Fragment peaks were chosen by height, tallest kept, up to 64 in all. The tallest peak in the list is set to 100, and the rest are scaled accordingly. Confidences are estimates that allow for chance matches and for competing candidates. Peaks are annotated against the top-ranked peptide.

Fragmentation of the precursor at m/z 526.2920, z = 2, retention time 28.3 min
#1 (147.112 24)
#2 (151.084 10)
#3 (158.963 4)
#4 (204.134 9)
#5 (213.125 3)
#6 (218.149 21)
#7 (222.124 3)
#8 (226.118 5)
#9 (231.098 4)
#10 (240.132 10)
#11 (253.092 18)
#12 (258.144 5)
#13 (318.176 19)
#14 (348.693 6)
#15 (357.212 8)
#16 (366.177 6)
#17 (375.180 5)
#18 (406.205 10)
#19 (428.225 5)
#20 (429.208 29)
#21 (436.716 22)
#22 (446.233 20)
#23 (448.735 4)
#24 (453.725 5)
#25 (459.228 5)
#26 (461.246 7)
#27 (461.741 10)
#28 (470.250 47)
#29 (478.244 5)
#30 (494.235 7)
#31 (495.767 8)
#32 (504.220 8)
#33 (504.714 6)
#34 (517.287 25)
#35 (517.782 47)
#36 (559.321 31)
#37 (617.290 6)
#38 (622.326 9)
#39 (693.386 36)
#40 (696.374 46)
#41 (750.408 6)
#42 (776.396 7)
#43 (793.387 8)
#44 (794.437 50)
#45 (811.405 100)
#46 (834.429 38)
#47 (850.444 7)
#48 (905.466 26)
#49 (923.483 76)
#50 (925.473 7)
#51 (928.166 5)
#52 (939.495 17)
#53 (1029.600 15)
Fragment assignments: 923.483 y8, 794.437 y7, 834.429 b7, 693.386 y6, 905.466 b8, 517.287 parent-H2O 2+, 147.112 y1, 218.149 y2, 240.132 b2-H2O, 453.725 y8-NH3 2+, 258.144 b2
Leading candidate: KETPLKDAK + a sodium ion in place of a proton (+21.982 Da) (site open), probability 90%
Source protein: Microtubule-associated protein 1B (Map1b, P15205) | Measured neutral mass: 1050.569 Da

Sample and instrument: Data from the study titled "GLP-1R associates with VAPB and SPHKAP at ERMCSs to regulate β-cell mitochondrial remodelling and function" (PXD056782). Derived from Rattus norvegicus. Experimental condition: material: beta cell line (insulinoma cells); extract: anti-FLAG co-immunoprecipitate, on-bead tryptic digest. Peptides were produced with trypsin as the protease. Instrument and fragmentation method: Q Exactive, HCD.